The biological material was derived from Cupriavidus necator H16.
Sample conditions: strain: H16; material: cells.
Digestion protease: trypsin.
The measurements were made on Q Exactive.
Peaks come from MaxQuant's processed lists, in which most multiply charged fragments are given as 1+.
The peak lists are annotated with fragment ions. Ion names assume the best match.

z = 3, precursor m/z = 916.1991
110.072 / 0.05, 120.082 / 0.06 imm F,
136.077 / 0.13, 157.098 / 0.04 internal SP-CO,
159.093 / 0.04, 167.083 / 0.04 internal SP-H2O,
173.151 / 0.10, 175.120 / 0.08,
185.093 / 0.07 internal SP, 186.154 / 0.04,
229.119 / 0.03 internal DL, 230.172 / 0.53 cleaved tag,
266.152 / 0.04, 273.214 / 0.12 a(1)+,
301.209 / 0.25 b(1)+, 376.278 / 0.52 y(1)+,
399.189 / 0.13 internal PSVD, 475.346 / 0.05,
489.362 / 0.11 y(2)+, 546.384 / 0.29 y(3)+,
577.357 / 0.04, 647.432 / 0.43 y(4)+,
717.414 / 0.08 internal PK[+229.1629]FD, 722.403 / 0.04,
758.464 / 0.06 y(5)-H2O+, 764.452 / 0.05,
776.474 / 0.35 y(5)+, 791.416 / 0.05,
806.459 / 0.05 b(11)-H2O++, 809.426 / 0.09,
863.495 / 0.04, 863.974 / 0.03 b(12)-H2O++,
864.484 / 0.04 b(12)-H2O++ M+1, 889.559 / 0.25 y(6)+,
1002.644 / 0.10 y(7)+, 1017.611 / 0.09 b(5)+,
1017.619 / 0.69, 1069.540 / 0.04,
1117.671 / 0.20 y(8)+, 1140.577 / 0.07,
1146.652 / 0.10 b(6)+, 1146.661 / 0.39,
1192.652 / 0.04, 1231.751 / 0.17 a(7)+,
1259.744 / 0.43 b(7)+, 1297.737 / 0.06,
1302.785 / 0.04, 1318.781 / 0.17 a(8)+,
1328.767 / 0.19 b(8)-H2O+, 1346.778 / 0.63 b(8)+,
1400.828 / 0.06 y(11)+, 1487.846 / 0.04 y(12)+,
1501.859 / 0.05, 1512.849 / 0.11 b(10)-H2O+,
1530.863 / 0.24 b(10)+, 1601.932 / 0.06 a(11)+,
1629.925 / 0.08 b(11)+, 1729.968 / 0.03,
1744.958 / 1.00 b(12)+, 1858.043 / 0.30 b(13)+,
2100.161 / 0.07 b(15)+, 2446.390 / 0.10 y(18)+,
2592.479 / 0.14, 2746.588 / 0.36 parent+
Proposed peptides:
#1 [+229.1629]-APK[+229.1629]FDELSPSVDLLETGIK[+229.1629] (firm, 99%)
PTMs: a TMT 6/10/11-plex tag on the N-terminus, a TMT 6/10/11-plex tag on K3 and a TMT 6/10/11-plex tag on K19; Calculated mass: 2745.5773 Da; Mass error: -0.7 ppm; Share of listed intensity explained: 77%; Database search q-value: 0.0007; Taxon: Cupriavidus necator; Precursor neutral mass: 2745.575 Da; Residues the ladder does not order: P2-D5, P9-S10